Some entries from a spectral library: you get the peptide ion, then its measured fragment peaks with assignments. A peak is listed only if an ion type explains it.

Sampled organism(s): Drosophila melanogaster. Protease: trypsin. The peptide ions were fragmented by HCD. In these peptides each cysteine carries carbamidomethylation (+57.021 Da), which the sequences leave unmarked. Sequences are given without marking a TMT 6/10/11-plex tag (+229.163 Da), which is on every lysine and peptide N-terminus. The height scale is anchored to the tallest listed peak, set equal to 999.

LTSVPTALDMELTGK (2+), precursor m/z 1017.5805
181.098 <34> int. PT-H2O
199.108 <54> int. PT
230.170 <861> intact tag
247.075 <34> int. DM
252.135 <71> int. PTA-H2O
270.145 <116> int. PTA
300.156 <41> int. ALD
315.260 <256> a1
343.255 <401> b1
376.277 <201> y1
416.309 <51> a2
433.299 <272> y2
444.303 <339> b2
498.257 <155> int. PTALD
503.341 <198> a3
513.325 <275> b3-H2O
531.336 <999> b3
534.347 <287> y3
602.409 <425> a4
612.393 <196> b4-H2O
630.405 <595> b4
647.432 <266> y4
776.474 <152> y5
828.506 <92> b6
899.543 <56> b7
907.517 <265> y6
1012.625 <40> b8
1022.542 <174> y7
1127.659 <122> b9
1135.625 <75> y8
1206.660 <84> y9
1258.703 <37> b10
1307.708 <65> y10
1359.740 <38> a11
1360.746 <38> a11 M+1
1386.752 <60> y11-H2O
1387.741 <68> b11
1404.765 <599> y11
1500.824 <40> b12
1503.839 <40> y12
1590.868 <59> y13
1691.911 <81> y14
Match probability: 0.99